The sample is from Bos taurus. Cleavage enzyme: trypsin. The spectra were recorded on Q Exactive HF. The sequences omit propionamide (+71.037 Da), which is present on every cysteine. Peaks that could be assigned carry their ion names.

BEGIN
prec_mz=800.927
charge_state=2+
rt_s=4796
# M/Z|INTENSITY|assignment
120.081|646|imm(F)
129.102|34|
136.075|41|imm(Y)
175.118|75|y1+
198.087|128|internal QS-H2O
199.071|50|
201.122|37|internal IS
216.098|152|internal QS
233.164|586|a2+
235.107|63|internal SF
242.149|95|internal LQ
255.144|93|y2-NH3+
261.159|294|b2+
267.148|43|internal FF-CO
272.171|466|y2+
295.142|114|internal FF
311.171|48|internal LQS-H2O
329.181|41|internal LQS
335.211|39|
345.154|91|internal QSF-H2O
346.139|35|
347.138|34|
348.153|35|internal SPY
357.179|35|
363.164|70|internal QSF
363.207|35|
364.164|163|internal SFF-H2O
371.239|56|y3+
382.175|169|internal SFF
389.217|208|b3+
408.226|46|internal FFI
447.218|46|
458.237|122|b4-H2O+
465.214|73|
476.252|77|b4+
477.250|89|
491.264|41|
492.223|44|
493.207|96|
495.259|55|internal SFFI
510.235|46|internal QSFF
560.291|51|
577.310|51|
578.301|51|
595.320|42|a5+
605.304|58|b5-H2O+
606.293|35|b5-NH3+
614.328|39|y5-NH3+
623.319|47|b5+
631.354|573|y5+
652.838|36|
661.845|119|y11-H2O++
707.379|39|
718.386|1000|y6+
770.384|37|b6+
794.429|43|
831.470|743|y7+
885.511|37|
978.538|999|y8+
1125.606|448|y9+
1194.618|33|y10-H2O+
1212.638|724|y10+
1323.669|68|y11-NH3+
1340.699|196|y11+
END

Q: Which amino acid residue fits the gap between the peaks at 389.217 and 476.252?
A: gap=87.035; residue=serine (S); residue mass=87.032

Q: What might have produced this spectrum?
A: FLQSFFISPYVPR
Chance of being right: 99%

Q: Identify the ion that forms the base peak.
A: m/z 718.386: y6+, the last 6 residues (SPYVPR), charge 1+.

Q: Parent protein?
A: 11-beta-hydroxysteroid dehydrogenase type 2 (HSD11B2, O77667), residues 362 to 374.